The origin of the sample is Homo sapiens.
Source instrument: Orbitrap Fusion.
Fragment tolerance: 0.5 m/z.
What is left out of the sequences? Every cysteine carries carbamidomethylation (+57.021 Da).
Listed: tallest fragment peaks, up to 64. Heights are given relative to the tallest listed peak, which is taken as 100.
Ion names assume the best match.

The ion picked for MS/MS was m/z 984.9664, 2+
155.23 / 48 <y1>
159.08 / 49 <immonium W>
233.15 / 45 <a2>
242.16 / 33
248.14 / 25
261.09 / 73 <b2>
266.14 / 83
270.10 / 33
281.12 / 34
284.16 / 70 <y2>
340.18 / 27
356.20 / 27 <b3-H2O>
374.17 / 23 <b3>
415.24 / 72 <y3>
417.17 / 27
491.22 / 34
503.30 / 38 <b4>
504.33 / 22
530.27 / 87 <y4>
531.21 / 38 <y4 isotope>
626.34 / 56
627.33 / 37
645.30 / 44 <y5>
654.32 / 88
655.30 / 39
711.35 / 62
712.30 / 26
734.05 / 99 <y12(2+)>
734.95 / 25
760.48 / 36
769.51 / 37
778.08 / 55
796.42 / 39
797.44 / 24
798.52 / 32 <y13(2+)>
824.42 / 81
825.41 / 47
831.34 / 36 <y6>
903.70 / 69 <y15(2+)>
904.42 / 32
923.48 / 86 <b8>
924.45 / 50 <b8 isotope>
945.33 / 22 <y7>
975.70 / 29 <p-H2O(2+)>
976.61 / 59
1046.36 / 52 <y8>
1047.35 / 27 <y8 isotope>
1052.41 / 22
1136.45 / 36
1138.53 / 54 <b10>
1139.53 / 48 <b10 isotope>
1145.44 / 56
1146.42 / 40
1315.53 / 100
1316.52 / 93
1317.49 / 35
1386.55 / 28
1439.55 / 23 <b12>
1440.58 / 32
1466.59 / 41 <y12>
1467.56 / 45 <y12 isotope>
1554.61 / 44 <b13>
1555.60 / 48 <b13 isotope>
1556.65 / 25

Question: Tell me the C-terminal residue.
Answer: Lysine (K).

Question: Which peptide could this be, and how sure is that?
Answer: YPIEHGIITNWDDMEK[Label:13C(6)15N(2)]
Confidence in the match: very strong, 99%
Other candidates: none

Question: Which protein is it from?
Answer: Actin, alpha skeletal muscle (ACTA1, P68133), residues 71 to 86; number of other genes with the same peptide: 3.

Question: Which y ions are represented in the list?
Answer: y1, y2, y3, y4, y5, y6, y7, y8, y12, y13 and y15.

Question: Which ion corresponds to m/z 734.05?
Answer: For m/z 734.05, the assignment is y12(2+): the last 12 residues (HGIITNWDDMEK), charge 2+.

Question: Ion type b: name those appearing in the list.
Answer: b2, b3, b4, b8, b10, b12 and b13.